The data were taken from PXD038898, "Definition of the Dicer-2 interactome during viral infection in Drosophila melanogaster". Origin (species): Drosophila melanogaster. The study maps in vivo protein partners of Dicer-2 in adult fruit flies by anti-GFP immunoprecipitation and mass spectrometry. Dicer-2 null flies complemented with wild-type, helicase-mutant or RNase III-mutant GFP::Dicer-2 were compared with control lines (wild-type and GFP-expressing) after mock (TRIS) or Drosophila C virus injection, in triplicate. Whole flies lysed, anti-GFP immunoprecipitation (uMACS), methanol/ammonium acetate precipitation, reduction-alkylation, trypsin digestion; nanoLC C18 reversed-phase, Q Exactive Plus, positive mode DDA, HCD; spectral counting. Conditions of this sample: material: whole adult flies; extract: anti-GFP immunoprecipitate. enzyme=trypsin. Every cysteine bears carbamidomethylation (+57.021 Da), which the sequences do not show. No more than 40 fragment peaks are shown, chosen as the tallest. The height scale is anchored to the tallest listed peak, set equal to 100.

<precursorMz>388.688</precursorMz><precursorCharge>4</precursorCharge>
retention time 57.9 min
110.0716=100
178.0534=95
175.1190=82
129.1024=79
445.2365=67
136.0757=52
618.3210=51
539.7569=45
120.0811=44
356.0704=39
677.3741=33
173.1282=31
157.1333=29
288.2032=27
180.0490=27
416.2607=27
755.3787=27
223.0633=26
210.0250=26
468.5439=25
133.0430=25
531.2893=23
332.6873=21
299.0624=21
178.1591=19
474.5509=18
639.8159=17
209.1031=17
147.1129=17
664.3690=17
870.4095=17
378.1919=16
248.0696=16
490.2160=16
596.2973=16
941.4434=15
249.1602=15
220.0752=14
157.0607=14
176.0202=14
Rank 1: LCSIHADHSDQIR (99%)
PTMs: only the fixed ones
Monoisotopic mass: 1550.7260 Da
Organism: Drosophila melanogaster
Observed mass: 1550.723 Da
Residues whose order the peaks leave open: L1-C2
Explained peaks: y1 = 175.12, y2 = 288.20, y3 = 416.26, y4 = 531.29, y5 = 618.32, y6 = 755.38, y6++ = 378.19, y7 = 870.41, y8 = 941.44, y9++ = 539.76, y10++ = 596.30, y11++ = 639.82, immonium H = 110.07, immonium C(cam) = 133.04